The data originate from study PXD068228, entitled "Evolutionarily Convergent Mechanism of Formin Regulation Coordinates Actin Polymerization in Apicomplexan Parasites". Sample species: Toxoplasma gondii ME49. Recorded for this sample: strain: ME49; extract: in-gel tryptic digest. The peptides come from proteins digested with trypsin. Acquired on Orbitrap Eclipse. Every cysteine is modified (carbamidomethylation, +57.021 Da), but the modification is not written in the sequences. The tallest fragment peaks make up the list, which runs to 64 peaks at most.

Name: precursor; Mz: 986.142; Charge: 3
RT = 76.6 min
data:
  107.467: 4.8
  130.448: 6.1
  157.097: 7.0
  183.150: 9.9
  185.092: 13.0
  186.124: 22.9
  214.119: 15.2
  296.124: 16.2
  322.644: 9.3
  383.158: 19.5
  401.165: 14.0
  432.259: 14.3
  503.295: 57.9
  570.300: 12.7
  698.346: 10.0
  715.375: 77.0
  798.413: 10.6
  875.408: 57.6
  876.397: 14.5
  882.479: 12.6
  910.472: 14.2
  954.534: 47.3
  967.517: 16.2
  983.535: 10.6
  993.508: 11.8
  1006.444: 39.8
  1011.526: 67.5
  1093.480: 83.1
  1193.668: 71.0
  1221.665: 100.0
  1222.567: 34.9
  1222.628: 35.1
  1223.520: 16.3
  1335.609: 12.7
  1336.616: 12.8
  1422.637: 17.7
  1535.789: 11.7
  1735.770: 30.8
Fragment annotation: y(4) at 432.259, y(5) +A at 503.295, y(7) +PD at 715.375, y(8) +C at 875.408, y(9) +M at 1006.444, y(10) +S at 1093.480, y(12) +LE at 1335.609, y(13) +S at 1422.637, y(16) +PSE at 1735.770, b(2) +NV at 214.119, b(5) +AER at 570.300, b(9) at 910.472, b(10) +T at 1011.526, b(12) +PL at 1221.665, y(7)-NH3 at 698.346, b(10)-H2O at 993.508, a(2) at 186.124, a(9) at 882.479, a(10) at 983.535, a(12) at 1193.668, internal PS-CO at 157.097, internal PS at 185.092, internal PSES at 401.165, y(12) iso1 at 1336.616
Possible peptides:
1. NVAERPGSVTPLPSESLESMCPDAGLSR | 99%
Formula: C122H202N36O45S2
Theoretical neutral mass: 2955.4066 Da
Cleavages seen: 13 of 27
Protein: Histidine--tRNA ligase, cytoplasmic (TGME49_280600, A0A125YMK6)
Position in protein: 423-450
Taxon: Toxoplasma gondii
Measured neutral mass: 2955.404 Da